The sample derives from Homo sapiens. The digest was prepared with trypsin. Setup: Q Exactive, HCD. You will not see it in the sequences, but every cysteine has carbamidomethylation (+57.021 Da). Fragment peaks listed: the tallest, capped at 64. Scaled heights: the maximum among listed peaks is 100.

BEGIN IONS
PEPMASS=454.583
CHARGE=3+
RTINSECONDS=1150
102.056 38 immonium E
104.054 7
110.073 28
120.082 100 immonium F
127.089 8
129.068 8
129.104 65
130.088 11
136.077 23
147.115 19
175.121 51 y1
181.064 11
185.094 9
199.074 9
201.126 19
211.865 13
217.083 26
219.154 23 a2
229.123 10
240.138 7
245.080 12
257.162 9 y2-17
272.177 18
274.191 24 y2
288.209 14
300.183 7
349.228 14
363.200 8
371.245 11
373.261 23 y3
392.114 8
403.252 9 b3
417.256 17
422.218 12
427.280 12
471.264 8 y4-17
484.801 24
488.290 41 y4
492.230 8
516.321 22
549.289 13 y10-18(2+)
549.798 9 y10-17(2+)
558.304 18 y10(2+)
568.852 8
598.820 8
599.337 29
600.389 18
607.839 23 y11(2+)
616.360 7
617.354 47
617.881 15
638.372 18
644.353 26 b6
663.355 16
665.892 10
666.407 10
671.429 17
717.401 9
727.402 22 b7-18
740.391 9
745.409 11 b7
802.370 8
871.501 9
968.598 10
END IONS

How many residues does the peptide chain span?
A total of 12 residues.

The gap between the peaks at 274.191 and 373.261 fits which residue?
Measured gap 99.070 versus residue mass 99.068: a match to valine (V).

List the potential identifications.
1) FVRPSGTEDVVR 0.99

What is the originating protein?
Phosphoacetylglucosamine mutase (PGM3, O95394), residues 494 to 505.